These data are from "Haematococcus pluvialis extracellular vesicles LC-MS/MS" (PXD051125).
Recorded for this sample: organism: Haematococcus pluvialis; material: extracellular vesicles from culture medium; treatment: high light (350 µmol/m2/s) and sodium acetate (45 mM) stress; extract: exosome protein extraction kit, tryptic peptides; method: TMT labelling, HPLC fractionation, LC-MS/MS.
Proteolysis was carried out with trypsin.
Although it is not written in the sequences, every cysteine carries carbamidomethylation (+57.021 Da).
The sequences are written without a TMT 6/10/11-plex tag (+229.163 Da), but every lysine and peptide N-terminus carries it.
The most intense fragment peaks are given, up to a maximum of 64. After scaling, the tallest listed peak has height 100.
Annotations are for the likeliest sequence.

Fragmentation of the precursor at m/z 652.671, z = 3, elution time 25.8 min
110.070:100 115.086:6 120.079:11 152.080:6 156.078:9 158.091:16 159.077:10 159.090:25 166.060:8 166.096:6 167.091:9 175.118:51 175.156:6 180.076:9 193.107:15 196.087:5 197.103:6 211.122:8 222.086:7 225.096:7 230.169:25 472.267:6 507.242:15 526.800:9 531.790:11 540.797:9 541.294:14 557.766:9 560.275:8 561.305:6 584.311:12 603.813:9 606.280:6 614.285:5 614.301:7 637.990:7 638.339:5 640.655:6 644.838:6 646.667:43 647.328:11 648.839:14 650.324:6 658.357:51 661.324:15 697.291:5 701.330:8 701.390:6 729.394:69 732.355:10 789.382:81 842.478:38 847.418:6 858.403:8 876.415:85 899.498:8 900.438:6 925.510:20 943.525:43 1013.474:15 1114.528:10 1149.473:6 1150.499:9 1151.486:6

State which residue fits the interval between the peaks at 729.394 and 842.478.
Observed 113.084, residue mass 113.084, matched to leucine or isoleucine (L/I).

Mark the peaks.
imm. H: 110.070
y1-NH3: 158.091
TG internal: 159.077
y1: 175.118
HS-CO internal: 197.103
HS internal: 225.096
tag ion: 230.169
y11++: 507.242
b8-H2O++: 531.790
b8++: 540.797
y12++: 557.766
y6: 560.275
b9++: 584.311
b10-H2O++: 603.813
y13++: 614.301
precursor-H2O+++: 646.667
b4: 658.357
y7: 661.324
b5: 729.394
y8: 732.355
y9: 789.382
b6: 842.478
y10-H2O: 858.403
y10: 876.415
b7-H2O: 925.510
b7: 943.525
y11: 1013.474
y12: 1114.528

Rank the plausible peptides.
- AIEDALTHSGATGGEAAR (confidence 0.99)

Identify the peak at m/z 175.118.
The signal at m/z 175.118 is annotated y1: the last residue (R), charge 1+.

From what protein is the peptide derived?
Suppressor of forked domain-containing protein (HaLaN_24462, A0A6A0A1E7, Haematococcus lacustris), residues 15 to 32.

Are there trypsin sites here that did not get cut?
Zero.

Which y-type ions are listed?
y1, y6, y7, y8, y9, y10, y11, y12 and y13.